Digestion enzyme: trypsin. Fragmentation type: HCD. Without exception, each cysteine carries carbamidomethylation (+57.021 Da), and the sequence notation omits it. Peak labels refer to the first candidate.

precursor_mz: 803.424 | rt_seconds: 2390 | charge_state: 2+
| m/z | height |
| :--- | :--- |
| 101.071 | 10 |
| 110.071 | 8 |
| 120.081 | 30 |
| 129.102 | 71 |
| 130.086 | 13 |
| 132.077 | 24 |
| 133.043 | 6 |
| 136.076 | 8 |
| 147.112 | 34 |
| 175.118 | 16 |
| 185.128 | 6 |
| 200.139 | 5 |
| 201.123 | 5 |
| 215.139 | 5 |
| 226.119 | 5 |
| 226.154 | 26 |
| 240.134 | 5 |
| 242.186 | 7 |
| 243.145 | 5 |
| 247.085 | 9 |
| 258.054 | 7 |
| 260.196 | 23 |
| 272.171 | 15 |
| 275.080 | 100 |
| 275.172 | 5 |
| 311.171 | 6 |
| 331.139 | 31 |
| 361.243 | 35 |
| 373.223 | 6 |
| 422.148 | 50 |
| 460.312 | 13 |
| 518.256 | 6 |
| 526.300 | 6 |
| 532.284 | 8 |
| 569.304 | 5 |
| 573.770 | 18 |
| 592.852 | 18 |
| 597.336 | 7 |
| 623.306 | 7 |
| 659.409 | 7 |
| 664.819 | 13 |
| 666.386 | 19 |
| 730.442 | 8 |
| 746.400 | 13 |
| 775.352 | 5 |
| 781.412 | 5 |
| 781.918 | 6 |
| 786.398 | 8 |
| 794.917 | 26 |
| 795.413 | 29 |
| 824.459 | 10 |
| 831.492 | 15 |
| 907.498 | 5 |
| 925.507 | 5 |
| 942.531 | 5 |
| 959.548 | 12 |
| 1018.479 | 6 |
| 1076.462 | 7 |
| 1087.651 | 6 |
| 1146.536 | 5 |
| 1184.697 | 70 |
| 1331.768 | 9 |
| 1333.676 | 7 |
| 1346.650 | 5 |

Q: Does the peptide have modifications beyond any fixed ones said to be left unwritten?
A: No, none to report.

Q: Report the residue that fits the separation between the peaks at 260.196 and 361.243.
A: Observed difference: 101.047. Matching residue: threonine (T). Residue mass: 101.048.

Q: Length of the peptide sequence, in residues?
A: Number of residues: 14.

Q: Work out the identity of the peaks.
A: 147.112 y1 +K | 260.196 y2 +L | 361.243 y3 +T | 460.312 y4 +V | 659.409 y6 +AQ | 730.442 y7 +A | 831.492 y8 +T | 959.548 y9 +Q | 1087.651 y10 +K | 1184.697 y11 +P | 592.852 y11²⁺ | 1331.768 y12 +F | 666.386 y12²⁺ | 746.400 y13²⁺ +C | 275.080 b2 +NC | 422.148 b3 +F | 775.352 b6 +PKQ | 1018.479 b9 +TAA | 1146.536 b10 +Q | 573.770 b10²⁺ | 623.306 b11²⁺ +V | 1346.650 b12 +T | 129.102 y1-H2O | 130.086 y1-NH3 | 242.186 y2-H2O | 942.531 y9-NH3 | 258.054 b2-NH3 | 664.819 b12-H2O²⁺ | 247.085 a2 | 794.917 prec-NH3²⁺ | 201.123 int VT | 215.139 int TL | 226.154 int PK | 373.223 int FPK | 526.300 int PKQTA | 597.336 int PKQTAA | 101.071 imm Q | 120.081 imm F | 133.043 imm C(cam) | 795.413 prec-NH3²⁺+i

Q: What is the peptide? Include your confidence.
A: NCFPKQTAAQVTLK
Match confidence: 99%

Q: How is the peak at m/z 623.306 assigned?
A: The m/z 623.306 peak is b11²⁺, meaning the first 11 residues (NCFPKQTAAQV), charge 2+.